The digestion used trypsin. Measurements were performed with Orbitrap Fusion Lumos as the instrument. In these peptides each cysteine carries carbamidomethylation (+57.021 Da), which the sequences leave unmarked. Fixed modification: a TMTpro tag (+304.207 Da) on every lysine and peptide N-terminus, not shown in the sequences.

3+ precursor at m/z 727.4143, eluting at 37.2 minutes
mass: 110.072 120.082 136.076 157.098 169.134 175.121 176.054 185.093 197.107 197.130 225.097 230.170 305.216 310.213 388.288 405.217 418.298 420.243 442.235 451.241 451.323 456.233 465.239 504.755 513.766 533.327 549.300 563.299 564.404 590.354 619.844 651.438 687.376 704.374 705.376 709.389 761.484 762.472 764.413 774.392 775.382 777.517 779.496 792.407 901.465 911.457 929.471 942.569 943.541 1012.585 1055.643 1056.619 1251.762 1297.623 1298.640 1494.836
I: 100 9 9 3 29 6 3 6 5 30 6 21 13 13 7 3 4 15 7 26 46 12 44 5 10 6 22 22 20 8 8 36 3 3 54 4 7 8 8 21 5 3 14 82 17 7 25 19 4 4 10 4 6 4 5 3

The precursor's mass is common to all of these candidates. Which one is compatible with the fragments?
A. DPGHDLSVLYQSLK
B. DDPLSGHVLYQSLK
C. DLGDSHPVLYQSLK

C, peptide DLGDSHPVLYQSLK. The matched b and y ions number 10 for A, 10 for B and 17 for C.

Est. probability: 99%
Matched peaks: y1 = 451.323, y2 = 564.404, y3 = 651.438, y4 = 779.496, y5 = 942.569, y6 = 1055.643, y8 = 1251.762, b1 = 420.243, b2 = 533.327, b3 = 590.354, b4 = 705.376, b5 = 792.407, b6 = 929.471, b6^2 = 465.239, b7^2 = 513.766, b8^2 = 563.299, b9^2 = 619.844, y4-18 = 761.484, y4-17 = 762.472, b4-18 = 687.376, b5-18 = 774.392, b6-18 = 911.457, b6-18^2 = 456.233, b7-18^2 = 504.755, a5 = 764.413, internal PV-28 = 169.134, internal PV = 197.130, internal SH = 225.097, internal PVL = 310.213, internal LYQ = 405.217, H immonium = 110.072, Y immonium = 136.076, whole tag = 305.216